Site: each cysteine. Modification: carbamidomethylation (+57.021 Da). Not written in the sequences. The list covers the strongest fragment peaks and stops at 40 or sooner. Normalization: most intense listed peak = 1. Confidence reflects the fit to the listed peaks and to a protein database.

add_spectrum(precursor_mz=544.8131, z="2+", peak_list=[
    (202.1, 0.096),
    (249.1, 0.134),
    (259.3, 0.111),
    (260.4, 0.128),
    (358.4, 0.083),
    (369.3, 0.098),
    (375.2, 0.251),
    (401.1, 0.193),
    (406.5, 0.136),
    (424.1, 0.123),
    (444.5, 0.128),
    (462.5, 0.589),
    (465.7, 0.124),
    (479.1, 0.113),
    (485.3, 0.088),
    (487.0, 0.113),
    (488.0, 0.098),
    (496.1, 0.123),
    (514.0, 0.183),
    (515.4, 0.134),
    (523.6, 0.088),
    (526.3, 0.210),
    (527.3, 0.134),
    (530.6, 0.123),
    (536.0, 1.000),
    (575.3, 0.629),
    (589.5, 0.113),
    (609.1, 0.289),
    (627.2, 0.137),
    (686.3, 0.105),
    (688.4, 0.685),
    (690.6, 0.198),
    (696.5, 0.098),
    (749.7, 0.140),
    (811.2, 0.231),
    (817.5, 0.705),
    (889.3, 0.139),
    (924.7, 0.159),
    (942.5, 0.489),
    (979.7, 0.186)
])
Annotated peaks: 375.2 -> y3 +DIK, 575.3 -> y5 +IS, 688.4 -> y6 +I, 817.5 -> y7 +E, 465.7 -> y8^2 +I, 401.1 -> b4, 942.5 -> b9, 696.5 -> b7-H2O, 536.0 -> prec-H2O^2
Candidate: GTIEIISDIK
Chance of being right: 0.99
Runners-up: none close
Mods: none
Formula: C48H85N11O17
Calculated mass: 1087.6125 Da
Matched intensity: 47%
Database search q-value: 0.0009
Protein match: Large ribosomal subunit protein uL10 (M408DRAFT_194239, A0A0C3ANU1)
Position in protein: 148-157
Order taken from the database: G1-T2, I6-S7, D8-I9

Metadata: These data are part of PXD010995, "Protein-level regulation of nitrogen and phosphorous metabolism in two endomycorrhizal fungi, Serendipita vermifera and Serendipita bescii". The sample comes from Serendipita vermifera MAFF 305830. The sample: method: 2D LC-MS/MS, LTQ Orbitrap. The protease used was trypsin. Fragment masses are of low resolution, good to about 0.5 m/z.